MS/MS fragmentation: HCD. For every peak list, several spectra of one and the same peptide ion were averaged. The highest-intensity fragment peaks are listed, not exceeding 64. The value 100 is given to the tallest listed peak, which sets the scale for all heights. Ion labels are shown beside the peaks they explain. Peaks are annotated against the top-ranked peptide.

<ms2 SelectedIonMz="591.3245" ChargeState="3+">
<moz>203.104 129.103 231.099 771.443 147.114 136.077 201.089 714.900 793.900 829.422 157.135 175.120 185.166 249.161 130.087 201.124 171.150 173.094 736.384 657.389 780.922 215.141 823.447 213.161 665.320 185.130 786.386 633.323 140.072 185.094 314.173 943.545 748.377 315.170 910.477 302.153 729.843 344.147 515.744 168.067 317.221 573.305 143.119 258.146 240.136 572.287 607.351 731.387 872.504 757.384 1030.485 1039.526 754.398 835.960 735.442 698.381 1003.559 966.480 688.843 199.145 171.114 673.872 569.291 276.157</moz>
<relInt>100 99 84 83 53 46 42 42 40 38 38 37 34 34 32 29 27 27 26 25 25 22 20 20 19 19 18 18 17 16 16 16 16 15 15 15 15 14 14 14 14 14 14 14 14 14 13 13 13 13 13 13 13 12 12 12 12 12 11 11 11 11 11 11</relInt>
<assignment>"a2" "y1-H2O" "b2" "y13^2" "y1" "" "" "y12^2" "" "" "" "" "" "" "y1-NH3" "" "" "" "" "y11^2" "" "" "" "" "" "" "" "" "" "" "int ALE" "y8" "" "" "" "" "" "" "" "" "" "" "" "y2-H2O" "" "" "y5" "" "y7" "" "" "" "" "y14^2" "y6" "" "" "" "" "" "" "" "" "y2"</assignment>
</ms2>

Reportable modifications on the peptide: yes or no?
No reportable modification.

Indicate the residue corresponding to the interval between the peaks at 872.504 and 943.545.
That is a gap of 71.041, so it matches alanine (A) (residue mass 71.037).

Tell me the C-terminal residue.
Lysine, symbol K.

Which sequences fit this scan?
TELDIEKAHKFALEK - 0.99